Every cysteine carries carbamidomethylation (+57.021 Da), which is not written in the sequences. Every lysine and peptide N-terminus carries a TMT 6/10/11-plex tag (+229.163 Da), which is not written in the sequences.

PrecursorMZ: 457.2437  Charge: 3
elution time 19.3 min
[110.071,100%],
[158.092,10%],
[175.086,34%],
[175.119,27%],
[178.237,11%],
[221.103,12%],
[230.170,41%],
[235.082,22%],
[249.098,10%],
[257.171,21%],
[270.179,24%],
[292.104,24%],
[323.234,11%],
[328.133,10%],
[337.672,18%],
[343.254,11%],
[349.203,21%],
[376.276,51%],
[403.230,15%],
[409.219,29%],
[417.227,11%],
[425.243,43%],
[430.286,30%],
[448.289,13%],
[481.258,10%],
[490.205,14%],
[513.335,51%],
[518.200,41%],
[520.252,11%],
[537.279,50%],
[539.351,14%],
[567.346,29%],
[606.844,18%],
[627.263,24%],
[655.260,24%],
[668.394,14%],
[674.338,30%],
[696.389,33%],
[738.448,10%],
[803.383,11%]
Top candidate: LSHEHQAYR
ID confidence: confident, 99%
Mass error: -0.6 ppm
Explained intensity: 49%
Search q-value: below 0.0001
Order not shown by the fragments: A7-Y8
Assigned peaks: 110.071 -> imm(H), 537.279 -> y4+, 230.170 -> tag ion, 696.389 -> b4+, 430.286 -> b2+, 674.338 -> y5+, 567.346 -> b3+, 409.219 -> y3+, 175.119 -> y1+, 337.672 -> y5++, 668.394 -> a4+, 539.351 -> a3+, 417.227 -> b5++, 520.252 -> y4-NH3+, 803.383 -> y6+, 343.254 -> b1+, 481.258 -> b6++, 158.092 -> y1-NH3+

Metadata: Organism: Felis catus. Sample conditions: material: kidney cortex. Proteolytic enzyme: trypsin. Instrument | Orbitrap Fusion Lumos.